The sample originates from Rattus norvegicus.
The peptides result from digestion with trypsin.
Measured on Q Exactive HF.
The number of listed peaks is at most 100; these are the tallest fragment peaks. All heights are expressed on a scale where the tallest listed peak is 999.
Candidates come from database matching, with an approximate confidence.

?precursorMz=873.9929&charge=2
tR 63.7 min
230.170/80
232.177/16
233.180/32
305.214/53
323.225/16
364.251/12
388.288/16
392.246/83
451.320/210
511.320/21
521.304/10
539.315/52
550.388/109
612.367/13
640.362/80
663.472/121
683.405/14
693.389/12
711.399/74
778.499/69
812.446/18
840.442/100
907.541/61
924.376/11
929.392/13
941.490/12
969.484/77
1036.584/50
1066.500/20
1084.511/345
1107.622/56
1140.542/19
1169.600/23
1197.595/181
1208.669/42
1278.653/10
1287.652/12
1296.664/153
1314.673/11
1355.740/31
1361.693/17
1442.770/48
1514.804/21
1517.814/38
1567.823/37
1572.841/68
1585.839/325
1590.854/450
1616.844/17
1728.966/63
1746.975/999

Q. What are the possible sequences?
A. [TMTpro]-SFTAEEDIVK[TMTpro]
Confidence: high, 99%

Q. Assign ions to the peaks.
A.
tag ion: 305.214
a1: 364.251
b1: 392.246
y1: 451.320
a2: 511.320
b2-18: 521.304
b2: 539.315
y2: 550.388
a3: 612.367
b3: 640.362
y3: 663.472
a4: 683.405
b4-18: 693.389
b4: 711.399
y4: 778.499
a5: 812.446
b5: 840.442
y5: 907.541
a6: 941.490
b6: 969.484
y6: 1036.584
b7-18: 1066.500
b7: 1084.511
y7: 1107.622
a8: 1169.600
b8: 1197.595
y8: 1208.669
b9-18: 1278.653
b9: 1296.664
y9: 1355.740
precursor: 1746.975